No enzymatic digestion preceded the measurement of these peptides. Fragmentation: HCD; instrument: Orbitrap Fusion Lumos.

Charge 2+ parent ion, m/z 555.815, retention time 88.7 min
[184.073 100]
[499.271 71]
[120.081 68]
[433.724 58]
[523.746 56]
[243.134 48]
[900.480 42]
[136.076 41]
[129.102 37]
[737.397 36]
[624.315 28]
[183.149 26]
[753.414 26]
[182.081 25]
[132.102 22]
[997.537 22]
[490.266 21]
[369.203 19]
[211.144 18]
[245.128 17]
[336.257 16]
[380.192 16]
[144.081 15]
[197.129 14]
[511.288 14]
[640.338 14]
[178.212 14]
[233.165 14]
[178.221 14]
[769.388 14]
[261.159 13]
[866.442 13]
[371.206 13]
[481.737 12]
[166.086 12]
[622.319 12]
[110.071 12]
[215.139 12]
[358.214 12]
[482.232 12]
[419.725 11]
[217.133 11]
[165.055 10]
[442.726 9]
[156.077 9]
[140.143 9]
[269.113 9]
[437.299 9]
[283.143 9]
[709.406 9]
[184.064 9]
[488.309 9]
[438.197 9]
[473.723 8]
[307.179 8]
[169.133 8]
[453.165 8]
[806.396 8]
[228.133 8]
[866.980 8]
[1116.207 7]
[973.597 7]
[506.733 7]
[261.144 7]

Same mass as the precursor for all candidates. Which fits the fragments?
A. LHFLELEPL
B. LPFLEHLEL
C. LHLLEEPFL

B, i.e. LPFLEHLEL. Matched b and y ions per candidate: 5 for A, 12 for B and 4 for C.

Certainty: 99%
Annotation:
Imm-H	110.071
Imm-F	120.081
y1	132.102
a2	183.149
b2	211.144
y2-H2O	243.134
y2	261.144
b3	358.214
b6++	369.203
LEH internal	380.192
b8++	490.266
y8++	499.271
y4	511.288
y5-H2O	622.319
PFLEH internal	624.315
a6	709.406
b6	737.397
y6	753.414
y7	900.480
y8	997.537